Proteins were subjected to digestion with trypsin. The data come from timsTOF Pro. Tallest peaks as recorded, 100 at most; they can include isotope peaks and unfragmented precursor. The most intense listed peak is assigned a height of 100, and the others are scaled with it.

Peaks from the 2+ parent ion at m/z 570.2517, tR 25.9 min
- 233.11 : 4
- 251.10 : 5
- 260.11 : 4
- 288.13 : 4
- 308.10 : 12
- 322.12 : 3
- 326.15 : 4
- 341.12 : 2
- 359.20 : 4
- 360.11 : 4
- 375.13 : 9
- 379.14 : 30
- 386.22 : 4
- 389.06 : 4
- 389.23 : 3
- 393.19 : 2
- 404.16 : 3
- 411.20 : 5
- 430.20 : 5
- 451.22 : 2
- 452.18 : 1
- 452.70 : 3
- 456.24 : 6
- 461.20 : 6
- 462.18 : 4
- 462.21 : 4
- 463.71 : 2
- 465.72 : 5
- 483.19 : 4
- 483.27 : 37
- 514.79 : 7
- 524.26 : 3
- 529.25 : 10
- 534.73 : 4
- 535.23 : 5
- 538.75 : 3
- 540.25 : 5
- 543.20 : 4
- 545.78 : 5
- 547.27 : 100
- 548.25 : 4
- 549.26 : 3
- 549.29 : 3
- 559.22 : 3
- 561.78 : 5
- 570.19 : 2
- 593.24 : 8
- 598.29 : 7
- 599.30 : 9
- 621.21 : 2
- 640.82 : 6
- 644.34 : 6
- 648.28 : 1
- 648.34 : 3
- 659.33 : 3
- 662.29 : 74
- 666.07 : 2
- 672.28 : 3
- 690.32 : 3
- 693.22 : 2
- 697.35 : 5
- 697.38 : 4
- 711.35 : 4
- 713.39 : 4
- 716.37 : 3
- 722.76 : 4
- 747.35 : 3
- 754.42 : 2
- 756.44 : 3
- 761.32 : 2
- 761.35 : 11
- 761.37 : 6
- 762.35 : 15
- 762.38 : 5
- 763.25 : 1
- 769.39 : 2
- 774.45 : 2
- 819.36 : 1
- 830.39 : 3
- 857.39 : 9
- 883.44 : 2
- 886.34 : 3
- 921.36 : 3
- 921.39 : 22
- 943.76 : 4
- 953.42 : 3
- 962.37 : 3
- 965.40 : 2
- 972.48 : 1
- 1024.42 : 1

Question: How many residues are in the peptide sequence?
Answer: It contains 10 residues.

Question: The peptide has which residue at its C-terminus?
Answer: Arginine [R].

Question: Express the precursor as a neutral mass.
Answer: (m/z − 1.00728) × 2 = 1138.489 Da.

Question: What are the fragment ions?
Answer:
393.19,y3
547.27,y5
662.29,y6
761.35,y7
921.39,y8
461.20,y8++
534.73,y9++
379.14,b3
593.24,b5
965.40,b9
386.22,y4-CH4SO
483.27,y5-CH4SO
598.29,y6-CH4SO
857.39,y8-CH4SO
672.28,b6-H2O
375.13,internal C[Carbamidomethyl]VD
535.23,y9++ M+1

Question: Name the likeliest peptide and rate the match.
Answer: AFC[Carbamidomethyl]VDPGAM[Oxidation]R
Estimated confidence: very high, 99%
Alternatives: none close

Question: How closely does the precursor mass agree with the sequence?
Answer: Computed m/z 570.2523, giving -1.0 ppm error.